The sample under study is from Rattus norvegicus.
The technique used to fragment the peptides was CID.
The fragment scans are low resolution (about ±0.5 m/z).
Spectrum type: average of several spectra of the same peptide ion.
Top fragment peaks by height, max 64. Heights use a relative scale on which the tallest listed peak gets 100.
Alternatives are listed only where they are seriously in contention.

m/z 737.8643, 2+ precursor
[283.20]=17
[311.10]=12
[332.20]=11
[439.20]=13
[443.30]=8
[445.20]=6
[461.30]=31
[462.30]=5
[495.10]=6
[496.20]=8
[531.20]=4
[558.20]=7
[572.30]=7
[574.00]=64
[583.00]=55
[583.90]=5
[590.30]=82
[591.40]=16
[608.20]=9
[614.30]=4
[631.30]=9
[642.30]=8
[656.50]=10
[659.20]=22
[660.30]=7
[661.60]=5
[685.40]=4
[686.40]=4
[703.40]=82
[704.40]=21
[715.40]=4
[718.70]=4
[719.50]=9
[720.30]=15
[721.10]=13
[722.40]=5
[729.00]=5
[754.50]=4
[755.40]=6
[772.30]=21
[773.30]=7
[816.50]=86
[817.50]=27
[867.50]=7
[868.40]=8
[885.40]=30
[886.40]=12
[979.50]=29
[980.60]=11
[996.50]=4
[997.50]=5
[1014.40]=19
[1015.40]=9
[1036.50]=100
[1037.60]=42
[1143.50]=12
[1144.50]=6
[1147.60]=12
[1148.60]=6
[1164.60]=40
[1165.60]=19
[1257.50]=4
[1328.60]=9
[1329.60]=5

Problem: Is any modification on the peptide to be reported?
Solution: None to report.

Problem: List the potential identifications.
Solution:
1. YFQGYLLEENAK (confidence 99%)

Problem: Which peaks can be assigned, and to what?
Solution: a2 283.20; b2 311.10; y3 332.20; b3 439.20; y4-H2O 443.30; y4 461.30; y4 M+1 462.30; b4 496.20; y5-H2O 572.30; y10-H2O++ 574.00; y10++ 583.00; y5 590.30; y5 M+1 591.40; a5 631.30; b5-NH3 642.30; y11++ 656.50; b5 659.20; b5 M+1 660.30; y6-H2O 685.40; y6 703.40; y6 M+1 704.40; prec-H2O++ 729.00; b6-NH3 755.40; b6 772.30; b6 M+1 773.30; y7 816.50; y7 M+1 817.50; b7-H2O 867.50; b7-NH3 868.40; b7 885.40; b7 M+1 886.40; y8 979.50; y8 M+1 980.60; b8-H2O 996.50; b8-NH3 997.50; b8 1014.40; b8 M+1 1015.40; y9 1036.50; y9 M+1 1037.60; b9 1143.50; b9 M+1 1144.50; y10-NH3 1147.60; y10-NH3 M+1 1148.60; y10 1164.60; y10 M+1 1165.60; b10 1257.50; b11 1328.60; b11 M+1 1329.60

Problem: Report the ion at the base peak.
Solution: m/z 1036.50 corresponds to y9, i.e. the last 9 residues (GYLLEENAK), charge 1+.

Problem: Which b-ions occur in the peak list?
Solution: b2, b3, b4, b5, b6, b7, b8, b9, b10 and b11.

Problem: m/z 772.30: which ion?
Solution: The signal at m/z 772.30 corresponds to b6, namely the first 6 residues (YFQGYL), charge 1+.

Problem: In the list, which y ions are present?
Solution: y3, y4, y5, y6, y7, y8, y9, y10 and y11.